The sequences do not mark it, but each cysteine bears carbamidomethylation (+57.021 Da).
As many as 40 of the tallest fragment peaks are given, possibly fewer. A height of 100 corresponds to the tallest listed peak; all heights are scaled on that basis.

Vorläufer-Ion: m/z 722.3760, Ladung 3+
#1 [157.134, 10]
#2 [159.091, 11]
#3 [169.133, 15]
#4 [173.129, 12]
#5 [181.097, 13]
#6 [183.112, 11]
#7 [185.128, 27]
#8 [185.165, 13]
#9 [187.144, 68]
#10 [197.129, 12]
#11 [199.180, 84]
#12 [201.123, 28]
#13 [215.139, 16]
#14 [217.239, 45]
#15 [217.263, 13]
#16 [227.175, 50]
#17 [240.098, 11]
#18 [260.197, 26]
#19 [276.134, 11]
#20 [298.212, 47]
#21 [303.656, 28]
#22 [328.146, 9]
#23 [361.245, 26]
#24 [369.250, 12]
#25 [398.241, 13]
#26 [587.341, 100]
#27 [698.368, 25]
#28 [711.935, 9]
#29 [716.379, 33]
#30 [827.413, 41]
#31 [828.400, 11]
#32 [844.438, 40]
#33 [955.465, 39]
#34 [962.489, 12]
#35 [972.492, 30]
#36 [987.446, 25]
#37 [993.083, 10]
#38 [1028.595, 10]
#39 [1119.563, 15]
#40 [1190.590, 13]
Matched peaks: 260.197 -> y2, 361.245 -> y3, 587.341 -> y5, 716.379 -> y6, 844.438 -> y7, 972.492 -> y8, 1119.563 -> y9, 1190.590 -> y10, 227.175 -> b2, 298.212 -> b3, 698.368 -> y6-H2O, 827.413 -> y7-NH3, 955.465 -> y8-NH3, 199.180 -> a2, 157.134 -> int IA-CO, 185.128 -> int IA, 187.144 -> int TL-CO, 197.129 -> int TL-H2O, 215.139 -> int TL, 276.134 -> int FQ, 369.250 -> int IALA
Suggested sequence: LIALAYNSEAFQQEPETLK
Assignment confidence: 99%
Mods: none; Monoisotopic mass: 2164.1052 Da; Mass error: +0.4 ppm; Share of listed intensity explained: 71%; Source protein: Glycosyltransferase family 2 protein (IGS65_001475, A0AAX1K335); Species: Streptococcus mutans; Neutral mass: 2164.106 Da; Stretches of unproven order: L4-E9, P15-E16, L18-K19

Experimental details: The material is from Streptococcus mutans serotype C. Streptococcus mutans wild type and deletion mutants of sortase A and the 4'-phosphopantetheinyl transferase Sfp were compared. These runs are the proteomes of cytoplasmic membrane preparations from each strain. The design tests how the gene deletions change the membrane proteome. Sample details: material: cytoplasmic membrane; medium: Terleckyj defined medium; genotype: wild type. Protein digestion was performed with trypsin. The mass spectrometer was Q Exactive HF.